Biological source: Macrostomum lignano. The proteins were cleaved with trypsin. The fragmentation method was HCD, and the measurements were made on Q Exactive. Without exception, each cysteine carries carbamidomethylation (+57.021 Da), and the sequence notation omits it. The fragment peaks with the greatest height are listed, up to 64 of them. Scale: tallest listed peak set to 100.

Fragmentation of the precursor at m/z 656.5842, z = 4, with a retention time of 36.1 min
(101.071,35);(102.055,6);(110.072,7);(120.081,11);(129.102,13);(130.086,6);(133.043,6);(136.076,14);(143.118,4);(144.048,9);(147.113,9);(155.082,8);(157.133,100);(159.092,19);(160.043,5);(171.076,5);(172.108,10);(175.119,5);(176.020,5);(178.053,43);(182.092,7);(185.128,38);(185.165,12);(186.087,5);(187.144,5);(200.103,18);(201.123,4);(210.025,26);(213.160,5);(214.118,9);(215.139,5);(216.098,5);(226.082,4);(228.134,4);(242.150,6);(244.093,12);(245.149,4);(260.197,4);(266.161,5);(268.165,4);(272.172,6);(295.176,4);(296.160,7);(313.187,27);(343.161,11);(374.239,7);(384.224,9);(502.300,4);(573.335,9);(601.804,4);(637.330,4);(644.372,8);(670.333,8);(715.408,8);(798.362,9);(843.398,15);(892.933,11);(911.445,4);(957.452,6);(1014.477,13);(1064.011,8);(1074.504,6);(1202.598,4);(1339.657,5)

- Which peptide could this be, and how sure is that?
  AIQAIVNEVCSVHKDEDAAAQNIK
Certainty: secure

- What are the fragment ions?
  * 157.133 = a2
* 185.128 = b2
* 101.071 = imm(Q)
* 313.187 = b3
* 200.103 = int(QA)
* 843.398 = y15++
* 129.102 = y1-H2O
* 1014.477 = y18++
* 185.165 = int(IV-CO)
* 244.093 = int(NE)
* 343.161 = int(VNE)
* 892.933 = y16++
* 172.108 = int(QA-CO)
* 384.224 = b4
* 573.335 = y5
* 147.113 = y1
* 214.118 = int(VN)
* 1064.011 = y19++
* 715.408 = y7
* 670.333 = y12++
* 644.372 = y6
* 374.239 = y3
* 110.072 = imm(H)
* 296.160 = b3-NH3
* 133.043 = imm(C(cam))
* 1074.504 = y10
* 242.150 = int(IQ)
* 957.452 = y17++
* 130.086 = y1-NH3
* 102.055 = imm(E)
* 213.160 = int(IV)
* 266.161 = int(HK)
* 216.098 = int(NE-CO)
* 1339.657 = y12
* 1202.598 = y11
* 228.134 = int(NI)
* 226.082 = int(NE-H2O)
* 295.176 = b3-H2O
* 502.300 = y4
* 260.197 = y2
* 601.804 = y11++

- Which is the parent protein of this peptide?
  ATP-dependent DNA helicase (A0A1I8H8S6), residues 2605 to 2628 (not unique: other genes encoding it, 3).